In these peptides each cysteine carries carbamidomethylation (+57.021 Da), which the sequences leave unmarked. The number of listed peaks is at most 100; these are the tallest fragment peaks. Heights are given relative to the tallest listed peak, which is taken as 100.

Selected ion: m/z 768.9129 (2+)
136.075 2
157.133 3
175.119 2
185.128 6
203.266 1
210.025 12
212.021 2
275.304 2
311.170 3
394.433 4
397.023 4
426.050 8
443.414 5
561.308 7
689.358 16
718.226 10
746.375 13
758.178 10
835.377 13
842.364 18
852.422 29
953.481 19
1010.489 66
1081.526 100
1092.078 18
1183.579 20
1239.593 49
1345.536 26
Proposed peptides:
* IALGTAGTYQVTWR	99%
PTMs: none | Intensity explained: 64% | Bonds covered: 9 of 13 | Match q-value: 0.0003 | Source protein: Copper resistance protein (CMN_02162, A0AAI8ZIT0) | Position in protein: 108-121 | Species: Clavibacter nebraskensis
Peak labels:
mz,ion
136.075,imm. Y
157.133,a2
175.119,y1
185.128,b2
561.308,y4
689.358,y5
852.422,y6
953.481,y7
1010.489,y8
1081.526,y9
1239.593,y11

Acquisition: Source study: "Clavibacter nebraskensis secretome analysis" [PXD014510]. The sample material stems from Clavibacter nebraskensis NCPPB 2581. Proteins were subjected to digestion with trypsin. Instrument = Q Exactive.